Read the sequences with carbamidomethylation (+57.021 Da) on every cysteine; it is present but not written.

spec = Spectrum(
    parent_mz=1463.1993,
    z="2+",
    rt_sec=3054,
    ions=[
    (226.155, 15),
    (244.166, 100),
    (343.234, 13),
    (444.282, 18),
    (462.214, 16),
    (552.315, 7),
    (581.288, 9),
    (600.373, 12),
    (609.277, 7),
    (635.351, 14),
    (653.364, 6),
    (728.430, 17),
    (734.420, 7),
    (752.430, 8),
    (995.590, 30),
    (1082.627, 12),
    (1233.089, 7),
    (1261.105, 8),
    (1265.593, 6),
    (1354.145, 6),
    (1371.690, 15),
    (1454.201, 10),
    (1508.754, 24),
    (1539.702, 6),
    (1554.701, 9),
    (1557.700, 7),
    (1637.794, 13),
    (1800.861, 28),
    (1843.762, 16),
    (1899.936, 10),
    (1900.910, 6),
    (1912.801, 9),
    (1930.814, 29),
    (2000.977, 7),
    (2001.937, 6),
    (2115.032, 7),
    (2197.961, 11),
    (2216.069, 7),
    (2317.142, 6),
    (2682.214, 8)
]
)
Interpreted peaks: 244.166 is y2 +PK; 343.234 is y3 +V; 444.282 is y4 +T; 600.373 is y6 +GV; 728.430 is y8 +GA; 995.590 is y11 +PGL; 1082.627 is y12 +S; 1371.690 is y14 +CE; 1508.754 is y15 +H; 1637.794 is y16 +E; 1800.861 is y17 +Y; 1899.936 is y18 +V; 2000.977 is y19 +T; 2115.032 is y20 +N; 2216.069 is y21 +T; 1261.105 is y24^2 +GFT; 1354.145 is y25^2 +W; 462.214 is b4; 609.277 is b5 +F; 1554.701 is b13; 1843.762 is b15 +CE; 1930.814 is b16 +S; 2197.961 is b19 +PGL; 2682.214 is b25; 226.155 is y2-18; 1912.801 is b16-18; 581.288 is a5; 1454.201 is precursor-18^2
First choice: FAWGFTTNTVYEHCESPGLGAGVTVPK
Confidence: 0.99
Molecular formula: C133H193N33O40S; Monoisotopic mass: 2924.3803 Da; Bond coverage: 19 of 26; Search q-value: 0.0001; Species: Myxococcus xanthus; Neutral mass: 2924.384 Da

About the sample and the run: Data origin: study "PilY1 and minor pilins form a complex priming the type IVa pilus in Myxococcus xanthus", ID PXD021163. Taxonomy: Myxococcus xanthus DK 1622. Experimental condition: strain: DK1622 derivative. Protease: trypsin. Spectrometer: Q Exactive.